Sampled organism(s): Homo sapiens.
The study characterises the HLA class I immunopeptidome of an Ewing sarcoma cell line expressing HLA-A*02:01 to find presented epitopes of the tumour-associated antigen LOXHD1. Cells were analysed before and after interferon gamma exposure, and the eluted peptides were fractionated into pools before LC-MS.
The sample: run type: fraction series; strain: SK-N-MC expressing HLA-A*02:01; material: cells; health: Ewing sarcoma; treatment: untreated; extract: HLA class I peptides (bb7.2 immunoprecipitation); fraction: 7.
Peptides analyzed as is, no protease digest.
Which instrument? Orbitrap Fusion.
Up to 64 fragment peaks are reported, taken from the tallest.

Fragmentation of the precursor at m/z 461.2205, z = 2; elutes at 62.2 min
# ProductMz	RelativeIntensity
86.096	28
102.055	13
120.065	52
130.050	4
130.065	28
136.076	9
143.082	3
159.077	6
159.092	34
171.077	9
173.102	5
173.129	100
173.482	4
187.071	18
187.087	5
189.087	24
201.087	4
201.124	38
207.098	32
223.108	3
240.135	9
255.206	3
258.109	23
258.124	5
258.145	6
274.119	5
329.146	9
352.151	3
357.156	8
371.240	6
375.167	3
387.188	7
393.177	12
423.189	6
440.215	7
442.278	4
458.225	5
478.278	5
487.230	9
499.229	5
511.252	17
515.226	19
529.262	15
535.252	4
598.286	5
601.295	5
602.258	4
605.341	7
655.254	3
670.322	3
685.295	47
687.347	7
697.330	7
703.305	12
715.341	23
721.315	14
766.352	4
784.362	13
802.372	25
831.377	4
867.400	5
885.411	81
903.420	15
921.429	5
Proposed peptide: SLGEAAWST, 0.99
Modified residues: none
Elemental formula: C40H60N10O15
Monoisotopic mass: 920.4240 Da
Matched intensity: 65%
Observed mass: 920.426 Da
Stretches of unproven order: S1-L2
Peak annotations:
173.129 → a2
120.065 → y1
201.124 → b2
159.092 → immonium W
207.098 → y2
86.096 → immonium L/I
802.372 → b8
189.087 → y2-H2O
715.341 → b7
258.109 → int. GEA
187.071 → int. GE
511.252 → b6-H2O
529.262 → b6
721.315 → y7
784.362 → b8-H2O
102.055 → y1-H2O
393.177 → y3
703.305 → y7-H2O
240.135 → b3-H2O
329.146 → int. GEAA
697.330 → b7-H2O
440.215 → b5-H2O
387.188 → b4
687.347 → a7
159.077 → int. GE-CO
258.145 → b3
921.429 → precursor
458.225 → b5
258.124 → int. AW
274.119 → int. WS
535.252 → y5
201.087 → int. EA
375.167 → y3-H2O
143.082 → int. AA